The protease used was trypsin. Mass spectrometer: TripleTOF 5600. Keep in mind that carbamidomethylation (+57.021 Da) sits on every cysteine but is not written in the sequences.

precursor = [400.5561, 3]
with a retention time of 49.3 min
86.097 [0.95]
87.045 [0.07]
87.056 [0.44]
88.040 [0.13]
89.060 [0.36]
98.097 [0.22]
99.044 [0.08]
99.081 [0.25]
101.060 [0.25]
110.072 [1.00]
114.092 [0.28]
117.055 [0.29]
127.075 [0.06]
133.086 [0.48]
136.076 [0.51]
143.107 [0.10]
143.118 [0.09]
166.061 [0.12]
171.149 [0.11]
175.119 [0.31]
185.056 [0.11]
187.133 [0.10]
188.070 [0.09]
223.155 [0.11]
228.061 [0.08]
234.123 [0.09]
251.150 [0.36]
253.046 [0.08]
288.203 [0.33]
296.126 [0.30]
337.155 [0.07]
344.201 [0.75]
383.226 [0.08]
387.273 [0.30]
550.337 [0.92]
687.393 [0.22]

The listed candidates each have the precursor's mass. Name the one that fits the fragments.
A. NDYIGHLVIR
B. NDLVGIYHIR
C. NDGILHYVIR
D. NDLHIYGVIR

C. b and y ions matched to peaks: 3 for A, 2 for B, 6 for C and 3 for D.

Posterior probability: 99%
Peak assignments: L/I immonium 86.097; a1 87.056; D immonium 88.040; H immonium 110.072; Y immonium 136.076; y1 175.119; internal LH-CO 223.155; internal LH 251.150; y2 288.203; y5^2 344.201; y3 387.273; y4 550.337; y5 687.393